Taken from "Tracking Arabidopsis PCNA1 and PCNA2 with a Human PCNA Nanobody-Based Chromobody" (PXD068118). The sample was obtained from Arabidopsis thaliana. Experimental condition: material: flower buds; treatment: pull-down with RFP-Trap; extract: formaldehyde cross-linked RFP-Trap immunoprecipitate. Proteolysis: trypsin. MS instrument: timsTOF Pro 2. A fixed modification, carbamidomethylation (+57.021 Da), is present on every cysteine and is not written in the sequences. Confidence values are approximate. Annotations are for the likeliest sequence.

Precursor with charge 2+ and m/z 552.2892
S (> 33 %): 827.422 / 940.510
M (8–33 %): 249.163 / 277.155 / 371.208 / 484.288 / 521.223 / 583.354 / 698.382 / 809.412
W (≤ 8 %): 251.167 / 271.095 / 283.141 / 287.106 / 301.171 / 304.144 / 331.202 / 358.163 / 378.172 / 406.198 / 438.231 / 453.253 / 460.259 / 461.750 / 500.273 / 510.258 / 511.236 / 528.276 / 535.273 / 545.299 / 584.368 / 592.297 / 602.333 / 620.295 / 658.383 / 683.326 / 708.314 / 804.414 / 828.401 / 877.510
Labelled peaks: y3 371.208, y4 484.288, y5 583.354, y6 698.382, y7 827.422, y8 940.510, b2 277.155, b3 406.198, b4 521.223, b5 620.295, b7 804.414, y2-NH3 283.141, y7-H2O 809.412, y8-H2O²⁺ 461.750, a2 249.163, a5 592.297, LED internal 358.163
Plausible peptides:
* YLEDVIAH(+15.99)K: 65%
* none of these: 35%
Measured neutral mass: 1102.564 Da